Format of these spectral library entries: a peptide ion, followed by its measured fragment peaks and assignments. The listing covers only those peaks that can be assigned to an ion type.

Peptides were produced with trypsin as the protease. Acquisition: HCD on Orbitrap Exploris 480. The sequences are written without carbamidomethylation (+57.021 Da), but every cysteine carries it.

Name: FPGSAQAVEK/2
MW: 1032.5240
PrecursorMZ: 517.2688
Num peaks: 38
120.081 87 imm. F
127.086 4 internal PG-CO
129.102 13 y1-H2O
130.086 7 y1-NH3
147.112 14 y1
155.081 11 internal PG
171.113 1 internal AV
200.103 2 internal AQ
217.133 19 a2
242.113 5 internal PGS
245.128 7 b2
258.145 9 y2-H2O
271.140 1 internal AQA
276.155 11 y2
299.171 1 internal QAV
302.150 3 b3
313.151 3 internal PGSA
344.158 1 internal GSAQ
358.170 2 internal SAQA
375.223 5 y3
389.181 1 b4
434.729 14 y9-H2O²⁺
441.209 4 internal PGSAQ
443.734 100 y9²⁺
446.260 8 y4
512.246 9 internal PGSAQA
556.310 1 y5-H2O
557.293 2 y5-NH3
574.319 3 y5
588.278 1 b6
631.319 2 a7
645.356 8 y6
659.311 4 b7
732.388 15 y7
771.397 4 y8-H2O
772.389 1 y8-NH3
789.409 66 y8
886.459 18 y9
Match confidence: 0.99

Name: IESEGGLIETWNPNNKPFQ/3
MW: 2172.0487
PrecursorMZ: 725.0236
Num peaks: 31
120.081 34 imm. F
130.050 15 y1-NH3
147.076 33 y1
159.091 100 imm. W
215.139 40 a2
228.135 14 internal GGL
243.132 36 b2
294.143 8 y2
326.145 11 internal NPN
373.188 7 y3-H2O
391.197 26 y3
422.719 21 y7²⁺
441.194 6 b4-H2O
454.240 45 internal PNNK
519.289 8 y4
545.254 6 a6
555.242 14 b6-H2O
573.253 13 b6
633.332 9 y5
658.337 14 a7
668.325 15 b7-H2O
686.331 24 b7
698.365 11 internal PNNKPF
747.379 13 y6
799.419 7 b8
827.405 8 y7-NH3
844.431 81 y7
928.464 6 b9
941.453 7 y8-NH3
958.470 20 y8
1011.501 6 b10-H2O
Match confidence: 0.99

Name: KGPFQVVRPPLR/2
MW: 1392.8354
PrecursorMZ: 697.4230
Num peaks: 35
112.087 3 imm. R-NH3
127.086 4 internal GP-CO
155.081 5 internal GP
157.108 4 y1-H2O
158.092 3 y1-NH3
175.118 45 y1
217.133 3 internal PF-CO
245.127 2 internal PF
373.186 4 internal PFQ
430.206 2 internal GPFQ
465.281 7 y4-NH3
482.307 28 y4
596.350 4 y10-NH3²⁺
604.865 17 y10²⁺
610.366 2 b11²⁺
621.383 3 y5-NH3
629.378 2 a6
633.376 23 y11²⁺
638.409 3 y5
657.370 4 b6
688.418 8 precursor-H2O²⁺
688.911 100 precursor-NH3²⁺
720.448 11 y6-NH3
737.473 4 y6
756.434 4 b7
819.520 9 y7-NH3
836.543 5 y7
912.539 16 b8
947.576 8 y8-NH3
964.603 4 y8
1094.645 3 y9-NH3
1111.666 2 y9
1191.729 12 a11
1219.727 20 b11
1248.721 8 y11-NH3
Match confidence: 0.99

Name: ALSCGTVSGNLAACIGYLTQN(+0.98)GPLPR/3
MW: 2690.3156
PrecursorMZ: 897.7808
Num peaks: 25
133.043 25 imm. C(cam)
136.076 38 imm. Y
157.134 8 a2
175.119 10 y1
246.128 16 internal CI-CO
272.173 50 y2
274.124 8 internal CI
331.143 7 internal CIG
482.310 11 y4
539.331 80 y5
654.361 38 y6
671.320 21 b7-H2O
689.327 10 b7
782.415 36 y7
883.466 76 y8
929.415 8 b10-H2O
947.424 21 b10
996.549 36 y9
1060.507 9 b11
1061.519 11 b11+i
1131.550 14 b12
1159.613 26 y10
1216.634 100 y11
1329.720 27 y12
1489.756 18 y13
Match confidence: 0.99